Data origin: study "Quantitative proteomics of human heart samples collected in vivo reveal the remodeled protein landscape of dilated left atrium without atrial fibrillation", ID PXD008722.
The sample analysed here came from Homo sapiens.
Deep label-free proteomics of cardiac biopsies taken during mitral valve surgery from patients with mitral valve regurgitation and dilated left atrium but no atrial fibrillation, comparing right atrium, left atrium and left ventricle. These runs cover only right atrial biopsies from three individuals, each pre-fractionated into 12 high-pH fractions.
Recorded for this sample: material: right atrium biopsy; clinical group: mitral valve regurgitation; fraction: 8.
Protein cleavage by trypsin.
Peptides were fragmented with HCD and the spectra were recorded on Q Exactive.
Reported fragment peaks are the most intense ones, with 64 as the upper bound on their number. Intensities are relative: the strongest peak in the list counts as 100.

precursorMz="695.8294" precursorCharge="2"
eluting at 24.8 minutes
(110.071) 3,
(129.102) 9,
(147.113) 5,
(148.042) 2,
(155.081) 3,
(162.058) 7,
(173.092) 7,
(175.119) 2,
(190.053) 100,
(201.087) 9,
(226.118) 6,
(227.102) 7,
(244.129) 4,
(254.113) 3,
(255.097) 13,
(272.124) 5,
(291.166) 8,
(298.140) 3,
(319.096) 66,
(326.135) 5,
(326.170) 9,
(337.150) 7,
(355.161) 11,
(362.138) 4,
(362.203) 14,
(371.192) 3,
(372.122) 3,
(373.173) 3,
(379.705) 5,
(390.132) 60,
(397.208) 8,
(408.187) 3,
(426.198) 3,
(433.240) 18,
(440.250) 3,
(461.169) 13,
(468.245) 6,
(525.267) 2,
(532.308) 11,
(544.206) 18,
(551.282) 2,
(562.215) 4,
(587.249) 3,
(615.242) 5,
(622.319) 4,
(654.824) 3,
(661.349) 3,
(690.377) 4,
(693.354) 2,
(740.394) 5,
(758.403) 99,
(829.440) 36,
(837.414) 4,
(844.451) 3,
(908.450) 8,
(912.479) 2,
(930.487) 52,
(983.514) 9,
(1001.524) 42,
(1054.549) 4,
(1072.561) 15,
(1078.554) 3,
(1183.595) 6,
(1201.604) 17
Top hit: [Acetyl]-M[Oxidation]EAATAPEVAAGSK
Certainty: 99%
Lower-ranked matches: none
PTMs: acetylation on the N-terminus and oxidation on M1
Mass error: -0.3 ppm
Matched intensity: 91%
Backbone bonds with an ion: 12 of 13
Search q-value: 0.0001
Protein: Myosin-binding protein H-like (MYBPHL, A2RUH7)
Protein positions: 1-14
Order not fixed by the main ion series: G12-S13
What each peak is:
(110.071) 3 <?>,
(129.102) 9 <y1-H2O>,
(147.113) 5 <y1>,
(148.042) 2 <?>,
(155.081) 3 <int(AT-H2O)>,
(162.058) 7 <a1>,
(173.092) 7 <int(AT)>,
(175.119) 2 <?>,
(190.053) 100 <b1>,
(201.087) 9 <int(EA)>,
(226.118) 6 <int(AAT-H2O)>,
(227.102) 7 <int(PE)>,
(244.129) 4 <int(AAT)>,
(254.113) 3 <int(EAA-H2O)>,
(255.097) 13 <b2-CH4SO>,
(272.124) 5 <int(EAA)>,
(291.166) 8 <y3>,
(298.140) 3 <int(APE)>,
(319.096) 66 <b2>,
(326.135) 5 <b3-CH4SO>,
(326.170) 9 <int(PEV)>,
(337.150) 7 <?>,
(355.161) 11 <?>,
(362.138) 4 <a3>,
(362.203) 14 <y4>,
(371.192) 3 <y8-NH3++>,
(372.122) 3 <b3-H2O>,
(373.173) 3 <int(EAAT)>,
(379.705) 5 <y8++>,
(390.132) 60 <b3>,
(397.208) 8 <int(APEV)>,
(408.187) 3 <?>,
(426.198) 3 <?>,
(433.240) 18 <y5>,
(440.250) 3 <?>,
(461.169) 13 <b4>,
(468.245) 6 <int(PEVAA)>,
(525.267) 2 <int(PEVAAG)>,
(532.308) 11 <y6>,
(544.206) 18 <b5-H2O>,
(551.282) 2 <?>,
(562.215) 4 <b5>,
(587.249) 3 <?>,
(615.242) 5 <b6-H2O>,
(622.319) 4 <?>,
(654.824) 3 <?>,
(661.349) 3 <y7>,
(690.377) 4 <?>,
(693.354) 2 <?>,
(740.394) 5 <y8-H2O>,
(758.403) 99 <y8>,
(829.440) 36 <y9>,
(837.414) 4 <?>,
(844.451) 3 <?>,
(908.450) 8 <?>,
(912.479) 2 <y10-H2O>,
(930.487) 52 <y10>,
(983.514) 9 <y11-H2O>,
(1001.524) 42 <y11>,
(1054.549) 4 <y12-H2O>,
(1072.561) 15 <y12>,
(1078.554) 3 <?>,
(1183.595) 6 <y13-H2O>,
(1201.604) 17 <y13>